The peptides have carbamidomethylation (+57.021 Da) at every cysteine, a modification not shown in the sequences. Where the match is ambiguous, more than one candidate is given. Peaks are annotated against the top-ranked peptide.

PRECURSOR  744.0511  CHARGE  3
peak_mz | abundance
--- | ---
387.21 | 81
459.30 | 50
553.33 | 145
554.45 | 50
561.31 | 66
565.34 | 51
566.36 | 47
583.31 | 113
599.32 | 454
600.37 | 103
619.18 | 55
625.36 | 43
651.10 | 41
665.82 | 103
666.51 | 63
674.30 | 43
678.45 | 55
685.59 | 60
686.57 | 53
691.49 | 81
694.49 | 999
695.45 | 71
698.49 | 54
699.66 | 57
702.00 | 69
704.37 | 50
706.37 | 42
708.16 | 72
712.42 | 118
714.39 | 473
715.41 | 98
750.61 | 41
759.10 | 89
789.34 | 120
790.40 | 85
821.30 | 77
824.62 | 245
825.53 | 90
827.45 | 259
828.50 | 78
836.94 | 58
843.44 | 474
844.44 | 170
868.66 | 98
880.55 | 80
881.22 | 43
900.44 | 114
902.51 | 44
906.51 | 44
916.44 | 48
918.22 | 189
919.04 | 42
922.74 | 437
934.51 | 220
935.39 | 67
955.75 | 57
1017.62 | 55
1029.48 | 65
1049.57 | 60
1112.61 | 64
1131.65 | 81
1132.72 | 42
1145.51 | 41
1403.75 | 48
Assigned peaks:
- 599.32: y5
- 714.39: y6
- 827.45: y7
- 665.82: y11++
- 694.49: y12++
- 824.62: y14++
- 922.74: y16++
- 387.21: b4
- 583.31: b6
- 843.44: b8
- 900.44: b9
- 1112.61: b11
- 1403.75: b13
- 759.10: b14++
- 565.34: b6-H2O
- 712.42: b7-H2O
- 600.37: y5 13C
- 715.41: y6 13C
- 828.50: y7 13C
- 844.44: b8 13C
Shortlist: {"SLGEPVFLGPDYQLDPVLDR": 0.99}
Modified residues: none
Formula: C102H156N24O32
Calculated monoisotopic mass: 2229.1317 Da
Precursor error: -0.1 ppm
Residues whose order the peaks leave open: S1-E4, P5-V6, F7-L8, P10-D11, Y12-Q13, P16-R20

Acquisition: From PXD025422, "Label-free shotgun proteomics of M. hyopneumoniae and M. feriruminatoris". The study covers Mesomycoplasma hyopneumoniae 232 and Mycoplasma feriruminatoris. Protein digestion was performed with trypsin. Data were collected with CID fragmentation on LTQ Orbitrap Velos. Fragment masses are of low resolution, good to about 0.5 m/z.